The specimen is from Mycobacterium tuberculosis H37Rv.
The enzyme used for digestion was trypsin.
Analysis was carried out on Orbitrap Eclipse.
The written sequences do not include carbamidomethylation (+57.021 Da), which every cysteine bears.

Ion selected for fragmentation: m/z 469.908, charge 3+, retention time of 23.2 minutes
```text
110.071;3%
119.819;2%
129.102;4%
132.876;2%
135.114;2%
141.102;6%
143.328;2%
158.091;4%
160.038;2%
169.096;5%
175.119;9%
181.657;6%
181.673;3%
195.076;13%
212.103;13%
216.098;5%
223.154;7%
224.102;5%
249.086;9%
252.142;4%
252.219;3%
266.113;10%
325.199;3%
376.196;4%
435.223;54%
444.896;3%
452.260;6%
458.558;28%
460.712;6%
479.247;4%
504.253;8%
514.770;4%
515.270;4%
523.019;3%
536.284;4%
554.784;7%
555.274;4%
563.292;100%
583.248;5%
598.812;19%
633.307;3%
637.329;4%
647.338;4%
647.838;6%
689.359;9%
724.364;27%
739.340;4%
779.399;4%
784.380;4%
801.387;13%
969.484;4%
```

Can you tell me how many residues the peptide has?
Residues: 15.

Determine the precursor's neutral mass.
M = (m/z − 1.00728) × 3 = 1406.702 Da.

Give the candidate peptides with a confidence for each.
NPAPARPAEGGAGSR (99%)

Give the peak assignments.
{"int(PA-28)": 141.102, "y1-17": 158.091, "int(PA)": 169.096, "y1": 175.119, "b2-17": 195.076, "b2": 212.103, "int(AGS)": 216.098, "b3-17": 266.113, "int(PAR)": 325.199, "y10^2+": 479.247, "y6": 504.253, "y11^2+": 514.770, "y11^2+ M+1": 515.270, "y12-17^2+": 554.784, "y12^2+": 563.292, "y13^2+": 598.812, "y14^2+": 647.338, "y9": 801.387}

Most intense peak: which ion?
The m/z 563.292 peak is y12^2+, meaning the last 12 residues (PARPAEGGAGSR), charge 2+.